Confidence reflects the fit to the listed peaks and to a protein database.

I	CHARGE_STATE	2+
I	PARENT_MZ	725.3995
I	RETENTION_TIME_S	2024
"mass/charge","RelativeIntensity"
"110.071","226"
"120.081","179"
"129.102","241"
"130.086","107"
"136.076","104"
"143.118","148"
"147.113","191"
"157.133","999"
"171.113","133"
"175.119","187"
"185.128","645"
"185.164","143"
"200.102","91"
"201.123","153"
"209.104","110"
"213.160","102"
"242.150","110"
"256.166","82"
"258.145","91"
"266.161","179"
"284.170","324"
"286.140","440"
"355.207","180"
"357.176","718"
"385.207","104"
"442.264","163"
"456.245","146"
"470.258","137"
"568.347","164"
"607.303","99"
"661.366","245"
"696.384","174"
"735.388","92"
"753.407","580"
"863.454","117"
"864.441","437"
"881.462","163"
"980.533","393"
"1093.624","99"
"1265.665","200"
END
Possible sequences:
1. AIGDIVQGPMLAHK, probability 0.99
PTMs: none
Share of listed intensity explained: 83%
Measured neutral mass: 1448.784 Da
Residues whose order the peaks leave open: A1-I2, P9-L11
Marked peaks: 110.071 H immonium; 129.102 y1-H2O; 130.086 y1-NH3; 143.118 int(IG-CO); 147.113 y1; 157.133 a2; 171.113 int(IG); 185.128 b2; 185.164 int(IV-CO); 209.104 int(AH); 213.160 int(IV); 242.150 b3; 266.161 y2-H2O; 284.170 y2; 286.140 int(IGD); 355.207 y3; 357.176 b4; 385.207 int(GDIV); 442.264 a5; 456.245 int(DIVQ); 470.258 b5; 696.384 y6; 753.407 y7; 864.441 y8-NH3; 881.462 y8; 980.533 y9; 1093.624 y10; 1265.665 y12

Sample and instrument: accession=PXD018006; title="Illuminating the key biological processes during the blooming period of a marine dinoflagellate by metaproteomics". The sample was taken from Prorocentrum donghaiense. Proteins were proteolysed with trypsin. Acquired on Q Exactive HF with HCD.